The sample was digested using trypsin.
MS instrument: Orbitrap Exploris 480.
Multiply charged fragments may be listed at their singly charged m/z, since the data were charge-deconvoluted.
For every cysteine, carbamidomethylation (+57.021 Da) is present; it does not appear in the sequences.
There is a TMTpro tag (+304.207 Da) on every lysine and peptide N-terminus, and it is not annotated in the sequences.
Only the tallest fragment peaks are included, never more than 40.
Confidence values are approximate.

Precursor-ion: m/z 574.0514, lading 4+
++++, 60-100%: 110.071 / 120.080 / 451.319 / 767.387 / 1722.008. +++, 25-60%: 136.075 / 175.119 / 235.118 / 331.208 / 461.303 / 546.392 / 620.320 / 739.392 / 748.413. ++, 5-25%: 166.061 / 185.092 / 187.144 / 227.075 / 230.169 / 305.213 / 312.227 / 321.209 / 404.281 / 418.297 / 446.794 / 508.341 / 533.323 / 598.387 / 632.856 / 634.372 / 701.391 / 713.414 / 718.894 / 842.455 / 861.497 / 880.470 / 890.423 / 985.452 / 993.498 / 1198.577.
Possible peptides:
  LDTNLPHTLSGEHGADGVR (fairly high)
Molecular formula: C91[13C]7H158N28[15N]2O33; Calculated mass: 2292.1783 Da; Precursor neutral mass: 2292.176 Da; Order not shown by the fragments: P6-H7, T8-D16, G17-V18
Annotated peaks: y1+ at 175.12, y3+ at 331.21, y12+ at 1198.58, b1+ at 418.30, b2+ at 533.32, b3+ at 634.37, b4+ at 748.41, b5+ at 861.50, immonium H at 110.07, tag ion at 305.21